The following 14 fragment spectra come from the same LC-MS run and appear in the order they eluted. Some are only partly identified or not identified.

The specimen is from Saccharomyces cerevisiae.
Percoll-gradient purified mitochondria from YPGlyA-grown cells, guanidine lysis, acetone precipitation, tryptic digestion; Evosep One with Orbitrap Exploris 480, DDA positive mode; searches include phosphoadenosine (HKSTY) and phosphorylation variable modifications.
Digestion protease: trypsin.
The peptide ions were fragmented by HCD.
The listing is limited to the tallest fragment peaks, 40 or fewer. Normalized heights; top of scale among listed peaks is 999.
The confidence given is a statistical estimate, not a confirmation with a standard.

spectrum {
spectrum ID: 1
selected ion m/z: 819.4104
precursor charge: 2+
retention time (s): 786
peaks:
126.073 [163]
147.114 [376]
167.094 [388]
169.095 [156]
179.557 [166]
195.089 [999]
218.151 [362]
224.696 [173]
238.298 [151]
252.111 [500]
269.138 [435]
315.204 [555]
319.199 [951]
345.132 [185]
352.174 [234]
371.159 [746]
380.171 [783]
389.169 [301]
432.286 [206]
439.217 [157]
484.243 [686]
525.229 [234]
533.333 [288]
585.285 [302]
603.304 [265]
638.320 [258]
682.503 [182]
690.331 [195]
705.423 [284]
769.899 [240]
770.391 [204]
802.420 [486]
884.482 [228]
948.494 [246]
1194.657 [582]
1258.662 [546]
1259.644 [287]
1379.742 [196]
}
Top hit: GHGQPNVGTM[Oxidation]LGSAPAK (high, 90%)
Labelled peaks: 147.114: y1; 167.094: a2; 195.089: b2; 218.151: y2; 252.111: b3; 315.204: y3; 352.174: a4; 380.171: b4; 690.331: b7; 948.494: y10; 1194.657: y13-CH4SO; 1258.662: y13; 1379.742: y15-CH4SO

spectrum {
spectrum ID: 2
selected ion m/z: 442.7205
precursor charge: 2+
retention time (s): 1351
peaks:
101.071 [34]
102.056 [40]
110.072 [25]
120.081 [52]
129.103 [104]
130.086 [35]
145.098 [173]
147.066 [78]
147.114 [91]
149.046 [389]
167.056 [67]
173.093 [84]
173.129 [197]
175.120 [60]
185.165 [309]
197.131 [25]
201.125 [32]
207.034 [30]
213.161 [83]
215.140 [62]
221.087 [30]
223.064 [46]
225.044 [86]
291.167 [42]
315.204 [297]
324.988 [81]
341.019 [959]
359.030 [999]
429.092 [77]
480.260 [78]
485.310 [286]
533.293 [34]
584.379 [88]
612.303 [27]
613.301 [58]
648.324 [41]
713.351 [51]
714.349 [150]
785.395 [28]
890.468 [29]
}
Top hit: TATMSAFR (high, 90%)
Labelled peaks: 120.081: imm F; 145.098: a2; 173.093: b2; 175.120: y1; 480.260: y4

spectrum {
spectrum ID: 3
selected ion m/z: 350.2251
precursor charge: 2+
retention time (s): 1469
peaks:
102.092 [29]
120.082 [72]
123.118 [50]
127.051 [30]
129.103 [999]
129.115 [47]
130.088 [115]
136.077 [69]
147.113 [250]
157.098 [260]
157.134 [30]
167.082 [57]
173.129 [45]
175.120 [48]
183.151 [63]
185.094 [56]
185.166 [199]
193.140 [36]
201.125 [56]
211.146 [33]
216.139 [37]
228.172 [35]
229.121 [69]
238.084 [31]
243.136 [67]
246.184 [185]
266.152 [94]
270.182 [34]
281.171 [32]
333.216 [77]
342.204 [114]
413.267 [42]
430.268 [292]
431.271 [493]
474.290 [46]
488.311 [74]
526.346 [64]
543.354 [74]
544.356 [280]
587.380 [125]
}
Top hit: GVLPSVK (very high, 99%)
Labelled peaks: 129.103: a2; 130.088: y1-NH3; 147.113: y1; 157.098: b2; 167.082: internal PS-H2O; 183.151: internal LP-CO; 185.094: internal PS; 211.146: internal LP; 228.172: y2-H2O; 246.184: y2; 270.182: b3; 333.216: y3; 430.268: y4; 543.354: y5

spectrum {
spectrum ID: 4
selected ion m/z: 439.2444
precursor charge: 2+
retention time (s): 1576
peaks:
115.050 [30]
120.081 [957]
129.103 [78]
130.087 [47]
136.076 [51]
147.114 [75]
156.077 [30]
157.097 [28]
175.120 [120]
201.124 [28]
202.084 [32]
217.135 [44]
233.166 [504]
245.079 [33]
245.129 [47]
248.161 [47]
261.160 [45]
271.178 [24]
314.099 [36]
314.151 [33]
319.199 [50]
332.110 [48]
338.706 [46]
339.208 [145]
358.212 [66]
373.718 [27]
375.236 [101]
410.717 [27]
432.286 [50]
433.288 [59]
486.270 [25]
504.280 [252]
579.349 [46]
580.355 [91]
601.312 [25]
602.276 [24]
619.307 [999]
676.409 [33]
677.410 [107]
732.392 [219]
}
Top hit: GGSPFLATK (very high, 99%)
Labelled peaks: 115.050: b2; 120.081: imm F; 129.103: y1-H2O; 130.087: y1-NH3; 147.114: y1; 202.084: b3; 248.161: y2; 319.199: y3; 338.706: y6(2+); 358.212: internal PFL; 432.286: y4; 579.349: y5; 676.409: y6
Apparently also in the isolation window: FIDESIR, charge 2, m/z 440.23; its peaks: 175.120: y1; 261.160: b2; 375.236: y3; 504.280: y4; 619.307: y5; 732.392: y6

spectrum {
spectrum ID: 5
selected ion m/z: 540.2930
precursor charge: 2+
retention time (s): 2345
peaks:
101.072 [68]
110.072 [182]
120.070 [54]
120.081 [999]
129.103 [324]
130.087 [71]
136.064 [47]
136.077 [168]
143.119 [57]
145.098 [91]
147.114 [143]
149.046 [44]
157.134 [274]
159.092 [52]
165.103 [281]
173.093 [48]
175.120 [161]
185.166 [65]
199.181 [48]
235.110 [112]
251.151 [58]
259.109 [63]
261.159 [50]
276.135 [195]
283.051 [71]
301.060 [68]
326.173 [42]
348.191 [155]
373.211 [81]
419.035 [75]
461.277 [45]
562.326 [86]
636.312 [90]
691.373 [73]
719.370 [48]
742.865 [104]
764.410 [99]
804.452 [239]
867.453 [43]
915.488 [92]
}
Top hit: FQLETLSNK (very high, 99%)
Labelled peaks: 101.072: imm Q; 120.081: imm F; 129.103: y1-H2O; 130.087: y1-NH3; 147.114: y1; 259.109: b2-NH3; 261.159: y2; 276.135: b2; 348.191: y3; 461.277: y4; 562.326: y5; 691.373: y6; 804.452: y7; 915.488: y8-NH3

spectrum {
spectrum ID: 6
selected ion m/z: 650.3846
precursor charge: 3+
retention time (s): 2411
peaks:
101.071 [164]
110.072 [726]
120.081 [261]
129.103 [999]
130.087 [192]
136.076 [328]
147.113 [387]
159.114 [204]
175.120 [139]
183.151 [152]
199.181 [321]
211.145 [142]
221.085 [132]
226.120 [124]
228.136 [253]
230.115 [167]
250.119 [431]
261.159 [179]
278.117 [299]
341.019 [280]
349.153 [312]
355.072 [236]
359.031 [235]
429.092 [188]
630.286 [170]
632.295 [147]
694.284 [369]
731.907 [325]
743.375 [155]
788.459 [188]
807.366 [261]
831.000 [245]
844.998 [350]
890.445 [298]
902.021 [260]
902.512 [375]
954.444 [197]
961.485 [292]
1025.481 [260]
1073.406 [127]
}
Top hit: NTTRPIINAPIRDIINK (high, 90%)
Labelled peaks: 129.103: y1-H2O; 130.087: y1-NH3; 147.113: y1; 261.159: y2; 731.907: b13(2+); 788.459: b14(2+); 844.998: b15(2+); 902.021: b16(2+)

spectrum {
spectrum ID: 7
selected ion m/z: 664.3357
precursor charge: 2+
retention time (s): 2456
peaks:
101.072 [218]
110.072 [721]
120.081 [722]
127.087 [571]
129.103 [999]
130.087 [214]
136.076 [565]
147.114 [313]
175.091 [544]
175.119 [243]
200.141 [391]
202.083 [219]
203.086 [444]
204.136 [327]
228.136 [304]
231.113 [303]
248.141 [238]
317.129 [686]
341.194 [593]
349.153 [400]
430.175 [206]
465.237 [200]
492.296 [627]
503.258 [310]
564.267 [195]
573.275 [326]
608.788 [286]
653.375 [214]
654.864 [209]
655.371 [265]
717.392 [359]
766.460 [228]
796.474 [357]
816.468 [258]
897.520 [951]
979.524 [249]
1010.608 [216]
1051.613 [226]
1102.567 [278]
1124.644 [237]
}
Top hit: NSFYVTIAGNNK (high, 90%)
Labelled peaks: 120.081: imm F; 129.103: y1-H2O; 130.087: y1-NH3; 136.076: imm Y; 147.114: y1; 202.083: b2; 349.153: b3; 503.258: y5; 717.392: y7; 816.468: y8; 979.524: y9

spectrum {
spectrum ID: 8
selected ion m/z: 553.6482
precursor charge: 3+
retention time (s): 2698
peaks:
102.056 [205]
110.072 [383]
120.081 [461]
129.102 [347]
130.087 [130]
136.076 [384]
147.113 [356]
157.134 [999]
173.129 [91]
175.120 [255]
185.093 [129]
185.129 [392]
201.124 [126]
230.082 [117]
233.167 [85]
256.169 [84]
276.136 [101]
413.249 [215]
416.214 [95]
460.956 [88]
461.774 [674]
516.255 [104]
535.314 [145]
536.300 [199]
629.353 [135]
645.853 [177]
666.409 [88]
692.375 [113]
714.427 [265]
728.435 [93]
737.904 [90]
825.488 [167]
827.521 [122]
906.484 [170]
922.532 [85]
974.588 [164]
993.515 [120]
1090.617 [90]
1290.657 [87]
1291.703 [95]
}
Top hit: AIAISNDFISNRPIK (very high, 99%)
Labelled peaks: 120.081: imm F; 129.102: y1-H2O; 130.087: y1-NH3; 147.113: y1; 157.134: a2; 173.129: internal IS-CO; 185.129: b2; 201.124: internal IS; 256.169: b3; 536.300: y9-H2O(2+); 645.853: y11(2+); 714.427: y6; 737.904: y13(2+); 827.521: y7; 974.588: y8; 1290.657: y11

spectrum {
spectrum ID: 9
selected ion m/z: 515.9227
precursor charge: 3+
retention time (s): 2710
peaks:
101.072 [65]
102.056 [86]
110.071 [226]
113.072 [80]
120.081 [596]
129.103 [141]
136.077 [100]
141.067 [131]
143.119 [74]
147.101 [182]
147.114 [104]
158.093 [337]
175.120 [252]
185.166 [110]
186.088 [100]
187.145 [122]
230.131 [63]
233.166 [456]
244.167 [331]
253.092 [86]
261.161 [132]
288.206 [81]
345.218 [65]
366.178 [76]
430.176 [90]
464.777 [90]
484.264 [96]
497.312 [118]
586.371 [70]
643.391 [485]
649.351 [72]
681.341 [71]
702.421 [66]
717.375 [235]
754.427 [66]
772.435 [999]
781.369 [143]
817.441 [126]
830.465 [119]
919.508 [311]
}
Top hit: NATLDHITNM[Oxidation]IMR (moderate, 70%) or NATLDHITNMIM[Oxidation]R (very low, 20%)
Positional isomers that this scan does not fully resolve.
Labelled peaks (first sequence): 110.071: imm H; 158.093: a2; 175.120: y1; 186.088: b2; 717.375: y6-CH4SO; 781.369: y6

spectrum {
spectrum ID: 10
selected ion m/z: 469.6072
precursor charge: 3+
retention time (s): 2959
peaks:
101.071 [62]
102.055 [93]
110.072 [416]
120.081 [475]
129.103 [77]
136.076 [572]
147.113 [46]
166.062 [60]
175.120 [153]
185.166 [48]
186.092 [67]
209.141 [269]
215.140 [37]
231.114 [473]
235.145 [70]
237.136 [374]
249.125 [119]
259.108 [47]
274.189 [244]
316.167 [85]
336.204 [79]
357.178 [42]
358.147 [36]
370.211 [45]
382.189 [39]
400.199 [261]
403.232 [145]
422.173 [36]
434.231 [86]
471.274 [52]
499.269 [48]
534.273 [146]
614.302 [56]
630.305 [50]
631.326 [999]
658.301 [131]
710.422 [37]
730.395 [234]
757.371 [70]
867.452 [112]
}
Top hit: LGEQLIHLEINK (low, 60%)
Labelled peaks: 101.071: imm Q; 102.055: imm E; 110.072: imm H; 129.103: y1-H2O; 147.113: y1
Apparently also in the isolation window: EFYVHVPMEVR, charge 3, m/z 469.24; its peaks: 175.120: y1; 274.189: y2; 403.232: y3; 534.273: y4; 631.326: y5; 730.395: y6; 867.452: y7

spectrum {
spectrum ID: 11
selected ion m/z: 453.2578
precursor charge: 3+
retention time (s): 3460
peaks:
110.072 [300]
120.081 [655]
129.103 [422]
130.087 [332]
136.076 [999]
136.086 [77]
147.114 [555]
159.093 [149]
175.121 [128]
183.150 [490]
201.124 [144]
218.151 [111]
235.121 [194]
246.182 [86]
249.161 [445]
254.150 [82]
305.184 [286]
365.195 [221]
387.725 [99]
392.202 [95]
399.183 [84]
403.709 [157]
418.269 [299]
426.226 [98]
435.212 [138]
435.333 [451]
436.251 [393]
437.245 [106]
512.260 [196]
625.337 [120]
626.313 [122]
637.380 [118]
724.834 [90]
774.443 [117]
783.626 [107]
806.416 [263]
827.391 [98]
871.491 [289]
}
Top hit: LNHFISDILSAK (very high, 99%)
Labelled peaks: 110.072: imm H; 120.081: imm F; 129.103: y1-H2O; 130.087: y1-NH3; 147.114: y1; 201.124: y2-NH3; 218.151: y2; 305.184: y3; 365.195: b3; 418.269: y4; 512.260: b4

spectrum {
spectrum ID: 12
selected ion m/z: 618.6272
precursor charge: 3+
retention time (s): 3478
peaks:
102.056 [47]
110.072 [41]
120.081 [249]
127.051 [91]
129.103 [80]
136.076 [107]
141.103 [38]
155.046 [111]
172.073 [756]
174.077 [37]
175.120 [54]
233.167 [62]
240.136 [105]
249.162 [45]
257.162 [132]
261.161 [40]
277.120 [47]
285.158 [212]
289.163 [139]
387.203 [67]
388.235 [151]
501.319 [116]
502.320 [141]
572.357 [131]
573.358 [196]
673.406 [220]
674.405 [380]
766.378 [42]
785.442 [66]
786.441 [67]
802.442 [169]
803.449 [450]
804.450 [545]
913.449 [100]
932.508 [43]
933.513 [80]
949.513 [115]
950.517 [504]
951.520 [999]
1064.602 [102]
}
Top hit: APDSDINEVFNDFKDK (low, 60%)
Labelled peaks: 102.056: imm E; 120.081: imm F; 129.103: y1-H2O; 141.103: a2; 766.378: y6; 913.449: y7
Apparently also in the isolation window: GNIFETAIVGGR, charge 2, m/z 617.33; its peaks: 172.073: b2; 175.120: y1; 285.158: b3; 289.163: y3; 802.442: y8; 949.513: y9

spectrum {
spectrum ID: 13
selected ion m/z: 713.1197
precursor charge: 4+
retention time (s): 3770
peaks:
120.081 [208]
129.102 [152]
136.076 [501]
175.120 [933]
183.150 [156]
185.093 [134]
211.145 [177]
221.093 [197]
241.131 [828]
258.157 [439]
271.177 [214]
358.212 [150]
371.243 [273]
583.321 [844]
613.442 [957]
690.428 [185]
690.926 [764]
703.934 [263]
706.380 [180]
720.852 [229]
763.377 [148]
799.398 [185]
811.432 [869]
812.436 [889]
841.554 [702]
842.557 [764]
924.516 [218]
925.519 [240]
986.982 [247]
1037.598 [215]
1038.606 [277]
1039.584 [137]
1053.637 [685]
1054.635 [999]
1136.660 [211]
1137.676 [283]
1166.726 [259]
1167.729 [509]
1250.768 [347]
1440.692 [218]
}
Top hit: YGISPLFVSMVSKPSEQHVQIMESR (low, 60%)
Labelled peaks: 120.081: imm F; 136.076: imm Y; 175.120: y1; 221.093: b2; 720.852: y12(2+); 763.377: y6; 986.982: y17(2+); 1440.692: y12

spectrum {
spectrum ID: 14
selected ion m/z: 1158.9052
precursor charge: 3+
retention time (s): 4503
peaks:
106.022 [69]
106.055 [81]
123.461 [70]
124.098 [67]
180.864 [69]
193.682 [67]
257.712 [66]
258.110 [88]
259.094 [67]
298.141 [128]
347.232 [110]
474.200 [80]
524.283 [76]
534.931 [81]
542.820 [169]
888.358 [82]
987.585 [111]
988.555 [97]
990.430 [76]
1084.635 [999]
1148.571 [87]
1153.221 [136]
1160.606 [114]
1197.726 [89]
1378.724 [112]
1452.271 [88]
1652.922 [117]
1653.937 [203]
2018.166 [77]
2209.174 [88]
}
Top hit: VSEEQFNTFYYNHYPSDGVLPPTLDTLSIK (low, 60%)
Labelled peaks: 258.110: internal EQ; 259.094: internal EE; 298.141: b3-H2O; 347.232: y3; 542.820: y10(2+); 987.585: y9; 1084.635: y10; 1153.221: p-NH3(3+); 1197.726: y11; 1652.922: y16; 1653.937: y16 isotope